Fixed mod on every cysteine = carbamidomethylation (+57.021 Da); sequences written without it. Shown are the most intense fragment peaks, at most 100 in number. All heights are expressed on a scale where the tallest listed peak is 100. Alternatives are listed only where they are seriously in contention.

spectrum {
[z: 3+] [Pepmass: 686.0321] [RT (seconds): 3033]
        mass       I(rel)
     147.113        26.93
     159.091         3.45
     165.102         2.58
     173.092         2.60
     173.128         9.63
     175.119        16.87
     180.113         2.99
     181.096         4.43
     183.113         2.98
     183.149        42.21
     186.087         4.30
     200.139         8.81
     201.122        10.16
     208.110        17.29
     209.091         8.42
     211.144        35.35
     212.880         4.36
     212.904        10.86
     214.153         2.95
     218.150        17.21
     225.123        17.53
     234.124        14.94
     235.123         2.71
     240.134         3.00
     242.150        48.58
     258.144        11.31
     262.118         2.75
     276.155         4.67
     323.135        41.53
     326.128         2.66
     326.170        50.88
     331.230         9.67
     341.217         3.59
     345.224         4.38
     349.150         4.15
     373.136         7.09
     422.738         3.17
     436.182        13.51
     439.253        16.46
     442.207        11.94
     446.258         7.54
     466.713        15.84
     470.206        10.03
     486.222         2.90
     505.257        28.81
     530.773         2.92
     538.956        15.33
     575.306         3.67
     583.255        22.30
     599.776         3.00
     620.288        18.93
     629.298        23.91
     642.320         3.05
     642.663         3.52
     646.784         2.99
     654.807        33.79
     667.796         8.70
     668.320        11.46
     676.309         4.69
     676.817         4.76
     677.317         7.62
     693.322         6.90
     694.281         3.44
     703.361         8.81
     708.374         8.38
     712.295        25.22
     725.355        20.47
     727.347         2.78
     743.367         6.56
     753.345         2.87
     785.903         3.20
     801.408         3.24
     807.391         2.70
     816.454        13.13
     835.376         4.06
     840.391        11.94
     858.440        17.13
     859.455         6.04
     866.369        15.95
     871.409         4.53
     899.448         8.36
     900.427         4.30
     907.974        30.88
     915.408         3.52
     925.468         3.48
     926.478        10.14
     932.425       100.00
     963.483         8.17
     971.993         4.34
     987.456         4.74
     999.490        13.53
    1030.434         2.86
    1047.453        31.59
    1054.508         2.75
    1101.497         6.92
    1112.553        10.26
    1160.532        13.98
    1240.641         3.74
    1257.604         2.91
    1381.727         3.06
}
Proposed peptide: LQVNADREWKIQEDIAK - 0.99
Modified residues: none
Chemical formula: C90H146N26O29
Precursor error: -0.2 ppm
Share of listed intensity explained: 25%
Bond coverage: 14 of 16
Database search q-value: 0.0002
Taxon: Dreissena polymorpha
Precursor neutral mass: 2055.074 Da
Residues whose order the peaks leave open: A5-D6, R7-E8
Explained peaks: 147.11 is y1 | 218.15 is y2 | 331.23 is y3 | 446.26 is y4 | 575.31 is y5 | 703.36 is y6 | 816.45 is y7 | 708.37 is y11++ | 801.41 is y13++ | 858.44 is y14++ | 907.97 is y15++ | 971.99 is y16++ | 242.15 is b2 | 341.22 is b3 | 926.48 is b8 | 1112.55 is b9 | 1240.64 is b10 | 200.14 is y2-H2O | 201.12 is y2-NH3 | 899.45 is y15-NH3++ | 963.48 is y16-NH3++ | 225.12 is b2-NH3 | 214.15 is a2 | 373.14 is int. QED | 486.22 is int. IQED | 159.09 is Imm-W

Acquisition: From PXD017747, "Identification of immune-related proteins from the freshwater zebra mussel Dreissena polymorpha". This one is from Dreissena polymorpha. Cleavage enzyme: trypsin. Spectra were acquired on Q Exactive HF.